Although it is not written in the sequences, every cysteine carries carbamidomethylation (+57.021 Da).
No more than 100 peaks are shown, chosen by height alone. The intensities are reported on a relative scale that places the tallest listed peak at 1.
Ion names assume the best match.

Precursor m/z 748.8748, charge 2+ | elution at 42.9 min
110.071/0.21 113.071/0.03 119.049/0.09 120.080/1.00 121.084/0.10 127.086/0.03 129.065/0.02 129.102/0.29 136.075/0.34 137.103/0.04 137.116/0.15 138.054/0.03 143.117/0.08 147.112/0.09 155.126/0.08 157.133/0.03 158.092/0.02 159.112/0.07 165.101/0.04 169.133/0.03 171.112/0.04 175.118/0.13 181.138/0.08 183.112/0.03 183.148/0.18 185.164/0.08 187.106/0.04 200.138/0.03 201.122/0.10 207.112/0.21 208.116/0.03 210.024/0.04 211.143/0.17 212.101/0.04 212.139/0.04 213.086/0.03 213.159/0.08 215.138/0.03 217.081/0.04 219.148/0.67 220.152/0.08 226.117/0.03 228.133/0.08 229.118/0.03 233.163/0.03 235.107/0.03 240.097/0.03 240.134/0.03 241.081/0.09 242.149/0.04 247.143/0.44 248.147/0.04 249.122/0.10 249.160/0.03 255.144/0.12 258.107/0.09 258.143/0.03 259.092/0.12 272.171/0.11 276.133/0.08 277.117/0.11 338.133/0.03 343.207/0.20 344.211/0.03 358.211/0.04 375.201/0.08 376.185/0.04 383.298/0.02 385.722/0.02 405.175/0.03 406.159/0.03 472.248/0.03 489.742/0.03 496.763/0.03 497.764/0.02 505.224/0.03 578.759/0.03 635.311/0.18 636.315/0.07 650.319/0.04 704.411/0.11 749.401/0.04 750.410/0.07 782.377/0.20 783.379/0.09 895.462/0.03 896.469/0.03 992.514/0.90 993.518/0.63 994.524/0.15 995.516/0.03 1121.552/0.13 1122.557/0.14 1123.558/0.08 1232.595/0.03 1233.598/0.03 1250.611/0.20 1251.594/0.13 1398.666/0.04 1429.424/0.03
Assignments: 175.118 -> y1, 272.171 -> y2, 343.207 -> y3, 472.248 -> y4, 635.311 -> y5, 782.377 -> y6, 895.462 -> y7, 992.514 -> y8, 496.763 -> y8^2, 1121.552 -> y9, 247.143 -> b2, 376.185 -> b3, 505.224 -> b4, 158.092 -> y1-NH3, 255.144 -> y2-NH3, 1232.595 -> y10-H2O, 219.148 -> a2, 183.148 -> internal-PL-CO, 211.143 -> internal-PL, 241.081 -> internal-Q(+0.98)E-H2O, 249.122 -> internal-FQ(+0.98)-CO, 259.092 -> internal-Q(+0.98)E, 277.117 -> internal-FQ(+0.98), 358.211 -> internal-PLF, 406.159 -> internal-FQ(+0.98)E, 650.319 -> internal-PLFYE, 120.080 -> imm(F), 136.075 -> imm(Y), 121.084 -> imm(F)+i, 220.152 -> a2+i, 248.147 -> b2+i, 344.211 -> y3+i, 636.315 -> y5+i, 783.379 -> y6+i, 896.469 -> y7+i, 993.518 -> y8+i, 994.524 -> y8+2i, 1122.557 -> y9+i, 1123.558 -> y9+2i, 1233.598 -> y10-H2O+i
Top hit: VFQ(+0.98)EPLFYEAPR
ID confidence: 99%
Modified residues: deamidation on Q3
Theoretical neutral mass: 1495.7347 Da
Error: +0.2 ppm
Backbone bonds with an ion: 10 of 11
Protein match: Procathepsin L (CTSL, P07711)
Residues: 105-116
Residues whose order the peaks leave open: V1-F2

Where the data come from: Species of origin: Homo sapiens. The sample: strain: MDA-MB-231; material: conditioned medium (secretome); method: SILAC, Q Exactive. Proteins were subjected to digestion with trypsin. The experiment used HCD for fragmentation.